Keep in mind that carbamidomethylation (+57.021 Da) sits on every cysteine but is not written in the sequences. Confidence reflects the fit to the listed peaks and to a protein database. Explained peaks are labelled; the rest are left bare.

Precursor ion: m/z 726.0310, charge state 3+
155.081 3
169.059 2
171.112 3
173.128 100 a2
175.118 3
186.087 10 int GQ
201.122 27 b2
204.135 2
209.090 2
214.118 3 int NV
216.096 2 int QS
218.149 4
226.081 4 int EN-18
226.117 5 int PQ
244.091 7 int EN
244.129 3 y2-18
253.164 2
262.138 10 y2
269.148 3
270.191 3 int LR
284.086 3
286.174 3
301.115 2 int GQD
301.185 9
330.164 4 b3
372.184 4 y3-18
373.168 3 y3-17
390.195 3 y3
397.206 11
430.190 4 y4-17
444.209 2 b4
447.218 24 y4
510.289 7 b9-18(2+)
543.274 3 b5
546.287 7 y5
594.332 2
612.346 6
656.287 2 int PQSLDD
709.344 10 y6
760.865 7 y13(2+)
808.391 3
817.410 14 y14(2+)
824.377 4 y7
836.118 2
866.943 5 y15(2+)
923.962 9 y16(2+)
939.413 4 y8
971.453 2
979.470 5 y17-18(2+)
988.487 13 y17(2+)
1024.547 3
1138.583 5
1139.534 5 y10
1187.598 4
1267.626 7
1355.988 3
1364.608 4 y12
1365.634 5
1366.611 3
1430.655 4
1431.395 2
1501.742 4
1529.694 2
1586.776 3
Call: SIENVLRPQSLDDYVGQDK
Certainty: confident, 99%
Runners-up: nothing close
Mods: none
Theoretical neutral mass: 2175.0808 Da
Precursor error: -4.4 ppm
Matched intensity: 74%
Cleavages seen: 14 of 18
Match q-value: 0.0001
Protein match: Holliday junction branch migration complex subunit RuvB (ruvB, A0A0K2G7E4)
Protein positions: 16-34
Measured neutral mass: 2175.071 Da

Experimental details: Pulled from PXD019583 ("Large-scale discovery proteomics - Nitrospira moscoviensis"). This one is from Nitrospira moscoviensis. Sample conditions: run type: fraction series; strain: M-1; genome: NZ_CP011801.1; material: cells; medium: NOB mineral salts medium with nitrite; setting: membrane bioreactor, steady state; extract: soluble protein fraction, high pH reversed-phase fractionated; fraction: high pH fraction 4. Proteolysis: trypsin. For these measurements the instrument was Q Exactive.